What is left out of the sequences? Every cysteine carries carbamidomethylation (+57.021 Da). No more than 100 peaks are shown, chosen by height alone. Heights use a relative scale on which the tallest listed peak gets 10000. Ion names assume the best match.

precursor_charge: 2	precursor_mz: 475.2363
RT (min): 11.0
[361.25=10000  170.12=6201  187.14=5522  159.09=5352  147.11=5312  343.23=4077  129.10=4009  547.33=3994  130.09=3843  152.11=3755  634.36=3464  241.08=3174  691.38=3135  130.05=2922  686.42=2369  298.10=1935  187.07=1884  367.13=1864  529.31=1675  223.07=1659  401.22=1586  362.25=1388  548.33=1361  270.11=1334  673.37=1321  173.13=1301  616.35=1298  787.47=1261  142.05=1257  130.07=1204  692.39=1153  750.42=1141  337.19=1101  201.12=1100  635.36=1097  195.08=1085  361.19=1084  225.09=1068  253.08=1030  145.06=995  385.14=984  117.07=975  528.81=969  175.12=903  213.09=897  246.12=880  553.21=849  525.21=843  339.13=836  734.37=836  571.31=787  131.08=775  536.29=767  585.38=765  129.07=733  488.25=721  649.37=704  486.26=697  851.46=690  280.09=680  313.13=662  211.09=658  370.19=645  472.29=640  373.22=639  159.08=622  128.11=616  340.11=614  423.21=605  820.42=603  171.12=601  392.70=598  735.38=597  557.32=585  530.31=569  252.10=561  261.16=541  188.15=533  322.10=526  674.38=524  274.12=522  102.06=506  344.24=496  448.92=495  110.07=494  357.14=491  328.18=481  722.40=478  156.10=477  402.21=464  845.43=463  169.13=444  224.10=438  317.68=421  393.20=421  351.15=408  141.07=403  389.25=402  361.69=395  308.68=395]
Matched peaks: 147.11 -> y(1) | 361.25 -> y(2) | 547.33 -> y(3) | 634.36 -> y(4) | 317.68 -> y(4)++ | 691.38 -> y(5) | 820.42 -> y(6) | 129.10 -> y(1)-H2O | 130.09 -> y(1)-NH3 | 343.23 -> y(2)-H2O | 529.31 -> y(3)-H2O | 616.35 -> y(4)-H2O | 308.68 -> y(4)-H2O++ | 673.37 -> y(5)-H2O | 337.19 -> y(5)-H2O++ | 241.08 -> b(2)-H2O | 298.10 -> b(3)-H2O | 385.14 -> b(4)-H2O | 102.06 -> a(1) | 488.25 -> int SWK[+86.0368] | 159.09 -> imm(W) | 344.24 -> y(2)-H2O isotope | 362.25 -> y(2) isotope | 548.33 -> y(3) isotope | 635.36 -> y(4) isotope | 692.39 -> y(5) isotope
Suggested sequence: EEGSWK[+86.0368]K, high
PTMs: hydroxyisobutyrylation on K6 | Elemental formula: C42H64N10O15 | Mass error: +2.9 ppm | Intensity explained: 46% | Cleavages seen: 6 of 6 | Source protein: Sodium/potassium-transporting ATPase subunit beta-1 (Atp1b1, P14094) | Location: 8-14 | Species: Mus musculus | Measured neutral mass: 948.458 Da | Residues the ladder does not order: none

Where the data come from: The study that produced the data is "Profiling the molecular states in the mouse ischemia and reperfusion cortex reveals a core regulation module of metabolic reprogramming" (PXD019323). The origin of the sample is Mus musculus. Brain tissue lysed in 8 M urea, reduced, alkylated, trypsin digested; lactylpeptides enriched with pan anti-lactyllysine antibody beads; nanoLC (EASY-nLC 1000, 15 cm C18) on Q Exactive Plus, DDA top 12. Enzymatic digestion was performed using trypsin. These are HCD spectra acquired on Q Exactive Plus.